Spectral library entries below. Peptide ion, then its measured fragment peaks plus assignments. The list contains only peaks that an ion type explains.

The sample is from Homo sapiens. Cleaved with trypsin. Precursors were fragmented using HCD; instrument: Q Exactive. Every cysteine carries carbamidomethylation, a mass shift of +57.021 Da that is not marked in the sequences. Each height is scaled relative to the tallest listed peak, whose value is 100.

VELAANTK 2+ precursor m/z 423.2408
102.0556 14 imm E
115.0872 1 int. AA-CO
129.1028 19 y1-H2O
130.0869 5 y1-NH3
143.0820 3 int. AA
147.1134 9 y1
157.1338 3 int. LA-CO
158.0928 1 int. AN-CO
185.1290 9 int. LA
186.0879 3 int. AN
188.1039 1 int. NT-CO
201.1239 100 a2
215.1394 1 int. EL-CO
216.0983 4 int. NT
229.1190 65 b2
230.1499 4 y2-H2O
243.1350 1 int. EL
248.1615 16 y2
252.6449 1 y5^2
256.1663 4 int. LAA
257.1245 4 int. AAN
287.1359 4 int. ANT
296.1609 4 int. ELA-H2O
314.1715 1 int. ELA
342.2037 4 b3
344.1936 5 y3-H2O
345.1771 10 y3-NH3
358.1720 5 int. AANT
362.2042 18 y3
370.2119 5 int. LAAN
415.2328 4 y4-H2O
416.2195 5 y4-NH3
433.2420 26 y4
486.2674 8 y5-H2O
487.2561 3 y5-NH3
504.2792 47 y5
599.3508 7 y6-H2O
600.3353 4 y6-NH3
617.3637 92 y6
728.3953 9 y7-H2O
746.4068 32 y7
Probability correct: 0.99

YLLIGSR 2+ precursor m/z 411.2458
112.0876 2 imm R-NH3
136.0762 100 imm Y
145.0622 1 int. GS
158.0937 5 y1-NH3
175.1199 14 y1
199.1813 14 int. LL-CO
227.1764 5 int. LL
245.1253 1 y2-NH3
249.1605 66 a2
277.1555 23 b2
302.1469 10 y3-NH3
319.1731 25 y3
415.2340 5 y4-NH3
432.2576 35 y4
527.3276 2 y5-H2O
528.3158 1 y5-NH3
545.3426 83 y5
658.4270 15 y6
Probability correct: 0.99